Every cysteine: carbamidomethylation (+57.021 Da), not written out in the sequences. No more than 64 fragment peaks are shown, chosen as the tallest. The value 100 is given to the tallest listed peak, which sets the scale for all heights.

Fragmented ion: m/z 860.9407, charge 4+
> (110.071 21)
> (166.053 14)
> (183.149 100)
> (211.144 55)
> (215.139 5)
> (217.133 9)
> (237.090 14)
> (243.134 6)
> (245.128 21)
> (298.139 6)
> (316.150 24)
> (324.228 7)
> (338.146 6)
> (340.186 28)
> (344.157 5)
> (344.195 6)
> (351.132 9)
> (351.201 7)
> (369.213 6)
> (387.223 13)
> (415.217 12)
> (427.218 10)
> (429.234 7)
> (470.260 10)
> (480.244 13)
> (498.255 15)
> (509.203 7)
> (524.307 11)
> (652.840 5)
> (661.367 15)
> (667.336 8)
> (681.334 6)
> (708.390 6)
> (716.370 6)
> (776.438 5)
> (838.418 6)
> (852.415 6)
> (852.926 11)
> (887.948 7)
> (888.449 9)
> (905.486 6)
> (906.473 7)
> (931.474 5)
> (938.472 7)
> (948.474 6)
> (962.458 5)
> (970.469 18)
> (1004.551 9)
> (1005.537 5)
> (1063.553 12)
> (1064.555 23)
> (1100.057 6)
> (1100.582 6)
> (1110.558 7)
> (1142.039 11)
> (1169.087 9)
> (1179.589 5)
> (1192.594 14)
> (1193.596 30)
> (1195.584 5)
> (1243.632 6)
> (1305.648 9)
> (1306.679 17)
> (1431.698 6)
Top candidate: PLESAPIIAEHPFVPPSAPTRPEVYHVSANAM[Oxidation]
P(correct): 90%
Mods: oxidation on M32
Elemental formula: C156H238N40O46S
Explained intensity: 56%
Bonds covered: 10 of 31
Protein's organism: Homo sapiens
Precursor neutral mass: 3439.734 Da
Residues the ladder does not order: P1-L2, P6-I7, I8-V14, P15-V27, S28-A29
Interpreted peaks:
ion	m/z
a2	183.149
b2	211.144
b3	340.186
H immonium	110.071
internal PF	245.128
y18++	970.469
internal PIIAEH	661.367
b5	498.255
y2	237.090
y1	166.053
b5-H2O	480.244
internal PIIAE	524.307
a5	470.260
b4	427.218
internal PF-CO	217.133
y3	351.132
y5	509.203
y18-CH4SO++	938.472
internal PII	324.228
internal PFV	344.195
y7-CH4SO	681.334
b7	708.390
internal LE	243.134
internal SAPI	369.213
internal AEH	338.146
internal SANA	344.157
internal LE-CO	215.139

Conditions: Origin (species): Homo sapiens. Recorded for this sample: clinical group: histologically normal; time: adult; material: heart; extract: SDS-PAGE gel protein fractionation; method: gel fractionation, LTQ Orbitrap Elite; fraction: 02. The fragments were produced by HCD.